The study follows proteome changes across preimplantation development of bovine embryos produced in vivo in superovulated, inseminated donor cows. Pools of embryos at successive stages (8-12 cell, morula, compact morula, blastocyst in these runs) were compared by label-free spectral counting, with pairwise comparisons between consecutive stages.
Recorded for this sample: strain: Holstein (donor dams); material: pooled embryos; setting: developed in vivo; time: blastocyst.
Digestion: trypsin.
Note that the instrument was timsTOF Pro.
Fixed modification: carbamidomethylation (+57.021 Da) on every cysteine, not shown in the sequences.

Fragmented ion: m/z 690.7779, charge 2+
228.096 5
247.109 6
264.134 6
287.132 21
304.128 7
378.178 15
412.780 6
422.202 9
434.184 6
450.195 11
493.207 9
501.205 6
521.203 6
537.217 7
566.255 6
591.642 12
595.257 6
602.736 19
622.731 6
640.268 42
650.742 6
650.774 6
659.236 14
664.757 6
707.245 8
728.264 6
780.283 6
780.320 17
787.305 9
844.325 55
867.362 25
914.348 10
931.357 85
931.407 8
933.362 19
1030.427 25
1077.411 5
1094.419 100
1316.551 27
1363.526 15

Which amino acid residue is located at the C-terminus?
K = lysine.

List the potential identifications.
TGQYSGM(+15.99)FDCAK - 99%

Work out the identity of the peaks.
y3 (378.178), y4 (493.207), y5 (640.268), y6 (787.305), y7 (844.325), y8 (931.357), y9 (1094.419), b3 (287.132), b4 (450.195), y8-CH4SO (867.362), y9-CH4SO (1030.427), y10-H2O(2+) (602.736), a4 (422.202)

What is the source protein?
Mitochondrial adenyl nucleotide antiporter SLC25A24 (SLC25A24, A5PJZ1), residues 321 to 332.